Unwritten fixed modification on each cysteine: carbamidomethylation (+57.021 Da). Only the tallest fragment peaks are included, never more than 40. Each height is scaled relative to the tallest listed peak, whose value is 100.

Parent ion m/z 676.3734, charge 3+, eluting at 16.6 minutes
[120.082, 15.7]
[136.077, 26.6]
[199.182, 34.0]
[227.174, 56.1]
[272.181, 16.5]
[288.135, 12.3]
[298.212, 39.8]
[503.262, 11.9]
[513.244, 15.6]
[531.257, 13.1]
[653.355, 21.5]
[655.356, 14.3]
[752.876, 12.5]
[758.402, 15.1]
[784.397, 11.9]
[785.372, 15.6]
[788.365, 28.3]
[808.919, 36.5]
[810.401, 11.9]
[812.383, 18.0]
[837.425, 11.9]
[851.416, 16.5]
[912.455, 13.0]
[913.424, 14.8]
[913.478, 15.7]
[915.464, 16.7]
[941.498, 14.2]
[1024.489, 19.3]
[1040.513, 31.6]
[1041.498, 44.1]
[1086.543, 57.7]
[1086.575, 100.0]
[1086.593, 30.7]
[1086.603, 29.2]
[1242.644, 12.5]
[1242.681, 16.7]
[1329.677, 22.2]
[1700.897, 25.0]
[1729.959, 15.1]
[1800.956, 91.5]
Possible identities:
  LLAITWSGVPEVDEEIKK | probable
Modified residues: none; Molecular formula: C93H151N21O29; Calculated monoisotopic mass: 2026.0987 Da; Matched intensity: 40%; Bond coverage: 7 of 17; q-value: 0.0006; Residues the ladder does not order: G8-V9, P10-K18
Annotation:
1086.575  y9
1242.644  y11
1329.677  y12
758.402  y13²⁺
808.919  y14²⁺
1800.956  y16
227.174  b2
298.212  b3
199.182  a2

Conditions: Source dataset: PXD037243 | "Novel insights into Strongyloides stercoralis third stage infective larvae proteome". This sample is of Strongyloides stercoralis origin. Recorded for this sample: material: infective third-stage larvae (iL3); time: 3 days agar plate culture; extract: RapiGest SF in TEAB lysate, tryptic digest. Peptides were generated by digestion with trypsin. Data were collected on TripleTOF 5600.